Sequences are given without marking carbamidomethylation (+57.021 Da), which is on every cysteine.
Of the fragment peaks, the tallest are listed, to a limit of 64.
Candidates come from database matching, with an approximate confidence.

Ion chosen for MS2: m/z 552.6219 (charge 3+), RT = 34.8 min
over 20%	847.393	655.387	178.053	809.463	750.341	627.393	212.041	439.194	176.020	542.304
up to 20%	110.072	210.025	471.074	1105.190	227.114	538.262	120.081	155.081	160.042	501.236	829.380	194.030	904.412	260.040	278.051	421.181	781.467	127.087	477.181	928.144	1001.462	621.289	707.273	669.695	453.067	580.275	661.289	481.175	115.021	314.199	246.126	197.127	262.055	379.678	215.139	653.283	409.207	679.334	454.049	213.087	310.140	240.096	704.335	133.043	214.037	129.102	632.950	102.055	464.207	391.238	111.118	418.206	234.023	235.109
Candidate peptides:
  SRQLGLPGPPDVPDHA | 99%
Chemical formula: C72H114N22O23 | Mass error: +0.7 ppm | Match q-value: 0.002 | Protein match: Inter-alpha-trypsin inhibitor heavy chain H4 (ITIH4, Q14624) | Residues: 667-682 | Protein's organism: Homo sapiens | Observed mass: 1654.844 Da
Annotated peaks:
227.114,y2
439.194,y4
538.262,y5
653.283,y6
750.341,y7
847.393,y8
904.412,y9
1001.462,y10
501.236,y10^2
542.304,b5
655.387,b6
809.463,b8
421.181,y4-H2O
829.380,y8-H2O
627.393,a6
781.467,a8
127.087,internal-PG-CO
155.081,internal-PG
197.127,internal-VP
213.087,internal-PD
310.140,internal-PPD
409.207,internal-PPDV
621.289,internal-PPDVPD
661.289,internal-PDVPDH
110.072,imm(H)

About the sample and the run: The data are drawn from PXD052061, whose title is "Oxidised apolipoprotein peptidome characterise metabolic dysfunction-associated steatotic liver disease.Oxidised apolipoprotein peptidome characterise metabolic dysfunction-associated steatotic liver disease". Sampled organism(s): Homo sapiens. Experimental condition: material: serum. The peptides were analyzed without enzymatic digestion. MS instrument: Q Exactive.